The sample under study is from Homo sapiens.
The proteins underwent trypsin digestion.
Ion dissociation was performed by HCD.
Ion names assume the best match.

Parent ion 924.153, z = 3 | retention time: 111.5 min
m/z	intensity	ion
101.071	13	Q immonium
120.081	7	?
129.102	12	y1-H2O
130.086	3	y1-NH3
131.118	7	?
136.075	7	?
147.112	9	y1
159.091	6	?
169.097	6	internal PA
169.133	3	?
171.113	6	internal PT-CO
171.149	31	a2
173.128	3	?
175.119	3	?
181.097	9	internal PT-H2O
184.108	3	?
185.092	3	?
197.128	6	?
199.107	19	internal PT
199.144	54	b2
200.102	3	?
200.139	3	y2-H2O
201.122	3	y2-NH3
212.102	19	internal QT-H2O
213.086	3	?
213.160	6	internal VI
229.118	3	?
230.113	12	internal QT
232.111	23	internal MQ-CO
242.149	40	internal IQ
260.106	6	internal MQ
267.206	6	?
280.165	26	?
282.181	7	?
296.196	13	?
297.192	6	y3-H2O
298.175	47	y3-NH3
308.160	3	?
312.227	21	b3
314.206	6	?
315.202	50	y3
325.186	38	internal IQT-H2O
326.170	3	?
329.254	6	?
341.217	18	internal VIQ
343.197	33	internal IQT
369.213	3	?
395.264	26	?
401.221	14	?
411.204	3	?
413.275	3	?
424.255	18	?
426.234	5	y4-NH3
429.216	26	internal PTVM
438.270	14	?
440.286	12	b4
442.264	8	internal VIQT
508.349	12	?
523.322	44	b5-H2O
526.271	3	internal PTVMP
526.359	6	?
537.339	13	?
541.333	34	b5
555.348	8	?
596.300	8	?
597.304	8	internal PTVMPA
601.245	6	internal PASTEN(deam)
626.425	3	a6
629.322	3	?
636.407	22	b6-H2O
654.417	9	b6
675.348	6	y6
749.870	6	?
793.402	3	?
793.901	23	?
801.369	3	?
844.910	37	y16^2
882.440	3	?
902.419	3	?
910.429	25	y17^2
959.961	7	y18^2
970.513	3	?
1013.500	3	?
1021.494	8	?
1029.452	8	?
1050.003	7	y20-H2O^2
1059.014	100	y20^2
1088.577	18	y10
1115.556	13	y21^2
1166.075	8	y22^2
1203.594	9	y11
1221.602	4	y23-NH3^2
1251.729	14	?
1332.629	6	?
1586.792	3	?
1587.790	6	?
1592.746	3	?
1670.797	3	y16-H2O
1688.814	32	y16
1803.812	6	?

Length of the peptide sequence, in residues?
Its length is 26 residues.

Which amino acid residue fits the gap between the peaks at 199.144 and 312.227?
The two peaks differ by 113.083; this matches leucine or isoleucine (L/I), residue mass 113.084.

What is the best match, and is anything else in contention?
1. VVIQTIPTVMPASTEN(deam)GDKITMQPAK | very strong, 99%

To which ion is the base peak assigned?
You are looking at y20^2 at m/z 1059.014, which corresponds to the last 20 residues (PTVMPASTENGDKITMQPAK), charge 2+.

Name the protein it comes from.
ETS-related transcription factor Elf-2 (ELF2, Q15723), residues 433 to 458.